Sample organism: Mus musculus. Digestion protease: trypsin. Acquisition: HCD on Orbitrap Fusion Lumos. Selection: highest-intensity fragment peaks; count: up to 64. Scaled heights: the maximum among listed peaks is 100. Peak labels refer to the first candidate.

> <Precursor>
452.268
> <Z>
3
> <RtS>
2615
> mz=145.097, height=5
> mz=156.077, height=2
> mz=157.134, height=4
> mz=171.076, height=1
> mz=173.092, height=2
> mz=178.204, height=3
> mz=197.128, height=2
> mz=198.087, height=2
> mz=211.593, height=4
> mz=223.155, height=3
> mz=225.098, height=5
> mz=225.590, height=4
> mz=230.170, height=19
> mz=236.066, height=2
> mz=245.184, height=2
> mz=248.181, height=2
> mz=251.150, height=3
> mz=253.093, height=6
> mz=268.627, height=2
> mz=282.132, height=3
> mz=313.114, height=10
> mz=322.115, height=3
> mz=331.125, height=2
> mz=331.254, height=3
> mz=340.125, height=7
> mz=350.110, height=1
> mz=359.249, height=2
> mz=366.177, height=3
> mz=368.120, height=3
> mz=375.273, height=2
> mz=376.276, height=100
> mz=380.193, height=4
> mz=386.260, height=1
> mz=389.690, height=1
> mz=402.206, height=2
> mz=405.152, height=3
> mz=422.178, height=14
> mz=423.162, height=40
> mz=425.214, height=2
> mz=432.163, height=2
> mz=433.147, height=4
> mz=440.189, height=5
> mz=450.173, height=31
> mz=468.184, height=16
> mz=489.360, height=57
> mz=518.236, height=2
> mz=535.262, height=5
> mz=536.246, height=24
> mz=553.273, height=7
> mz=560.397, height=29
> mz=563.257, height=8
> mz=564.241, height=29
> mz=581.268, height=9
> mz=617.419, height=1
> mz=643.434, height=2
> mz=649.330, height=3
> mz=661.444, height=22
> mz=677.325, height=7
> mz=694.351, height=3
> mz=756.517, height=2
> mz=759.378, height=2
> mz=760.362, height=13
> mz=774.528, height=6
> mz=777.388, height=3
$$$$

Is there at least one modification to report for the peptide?
Yes. Mods: a TMT 6/10/11-plex tag on K10.

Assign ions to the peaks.
376.276 y1 +K(tmt)
489.360 y2 +L
245.184 y2++
560.397 y3 +A
661.444 y4 +T
774.528 y5 +L
331.125 b3 +QSD
468.184 b4 +H
581.268 b5 +I
694.351 b6 +L
359.249 y1-NH3
643.434 y4-H2O
756.517 y5-H2O
198.087 b2-H2O
313.114 b3-H2O
450.173 b4-H2O
225.590 b4-H2O++
563.257 b5-H2O
564.241 b5-NH3
282.132 b5-H2O++
677.325 b6-NH3
777.388 b7-H2O
389.690 b7-NH3++
440.189 a4
553.273 a5
145.097 int(TA-CO)
173.092 int(TA)
223.155 int(HI-CO)
225.098 int(DH-CO)
251.150 int(HI)
253.093 int(DH)
322.115 int(SDH-H2O)
340.125 int(SDH)
366.177 int(DHI)
230.170 whole tag

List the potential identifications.
QSDHILTALK(tmt)
Conf.: 0.99

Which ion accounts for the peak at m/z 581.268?
m/z 581.268 represents b5, namely the first 5 residues (QSDHI), charge 1+.